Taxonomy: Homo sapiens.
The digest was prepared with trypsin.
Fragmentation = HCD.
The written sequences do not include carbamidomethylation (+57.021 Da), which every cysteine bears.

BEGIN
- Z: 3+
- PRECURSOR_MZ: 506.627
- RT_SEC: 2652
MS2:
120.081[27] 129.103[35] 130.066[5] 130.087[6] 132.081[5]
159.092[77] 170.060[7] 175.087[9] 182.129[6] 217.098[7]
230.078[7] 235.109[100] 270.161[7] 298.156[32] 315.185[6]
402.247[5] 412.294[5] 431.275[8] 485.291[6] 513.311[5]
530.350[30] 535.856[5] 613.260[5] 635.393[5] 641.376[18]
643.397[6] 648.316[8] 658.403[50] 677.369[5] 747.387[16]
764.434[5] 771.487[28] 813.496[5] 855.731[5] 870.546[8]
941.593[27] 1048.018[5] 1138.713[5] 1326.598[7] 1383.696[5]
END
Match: DFWKAVIQVRQK [99%]
Modified residues: none | Cleavages seen: 5 of 11 | Order not shown by the fragments: D1-K4, Q8-V9, R10-K12
Identified fragments:
120.081  immonium F
129.103  y1-H2O
130.087  y1-NH3
159.092  immonium W
235.109  a2
315.185  WK internal
412.294  KAVI internal
431.275  y3
485.291  WKAV internal
513.311  y4-NH3
641.376  y5-NH3
648.316  b5
658.403  y5
747.387  b6
771.487  y6
941.593  y8